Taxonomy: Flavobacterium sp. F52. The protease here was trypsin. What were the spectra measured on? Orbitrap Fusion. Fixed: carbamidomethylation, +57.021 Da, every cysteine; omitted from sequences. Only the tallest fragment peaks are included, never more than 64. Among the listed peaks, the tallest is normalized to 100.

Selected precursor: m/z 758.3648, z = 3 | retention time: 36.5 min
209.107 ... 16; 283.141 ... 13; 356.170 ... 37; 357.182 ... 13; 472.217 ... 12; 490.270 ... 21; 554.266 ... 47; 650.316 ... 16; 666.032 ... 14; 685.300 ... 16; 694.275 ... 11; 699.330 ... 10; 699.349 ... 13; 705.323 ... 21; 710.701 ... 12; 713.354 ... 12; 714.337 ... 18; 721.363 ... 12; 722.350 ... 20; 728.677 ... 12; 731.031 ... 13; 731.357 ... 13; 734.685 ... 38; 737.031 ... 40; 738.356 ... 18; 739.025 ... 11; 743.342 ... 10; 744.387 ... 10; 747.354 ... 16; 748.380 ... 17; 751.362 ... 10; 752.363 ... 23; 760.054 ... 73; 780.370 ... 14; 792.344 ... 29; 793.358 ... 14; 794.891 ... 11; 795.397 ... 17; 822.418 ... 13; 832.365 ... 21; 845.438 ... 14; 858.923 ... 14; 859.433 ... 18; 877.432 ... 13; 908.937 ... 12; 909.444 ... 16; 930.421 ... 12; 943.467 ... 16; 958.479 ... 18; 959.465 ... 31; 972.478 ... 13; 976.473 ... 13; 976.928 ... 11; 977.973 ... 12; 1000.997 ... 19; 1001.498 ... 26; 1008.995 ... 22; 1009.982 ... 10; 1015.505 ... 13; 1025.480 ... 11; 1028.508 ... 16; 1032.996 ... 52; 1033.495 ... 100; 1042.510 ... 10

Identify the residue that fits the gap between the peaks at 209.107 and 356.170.
gap=147.063; residue=phenylalanine (F); residue mass=147.068

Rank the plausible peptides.
1) AHFTWATQVGDKVFMPYM(+15.99)K	confident

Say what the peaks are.
b2 at 209.107, b3 at 356.170, b8++ at 472.217, y4 at 554.266, y5 at 685.300, b6 at 714.337, b13++ at 721.363, y18+++ at 734.685, prec-CH4SO+++ at 737.031, y13-CH4SO++ at 748.380, prec-H2O+++ at 752.363, y13++ at 780.370, b14++ at 794.891, b14++ 13C at 795.397, y6 at 832.365, b16++ at 908.937, b16++ 13C at 909.444, y16++ at 959.465, y17-CH4SO++ at 1000.997, y17-CH4SO++ 13C at 1001.498, b9-NH3 at 1025.480, y17++ at 1032.996, y17++ 13C at 1033.495, b9 at 1042.510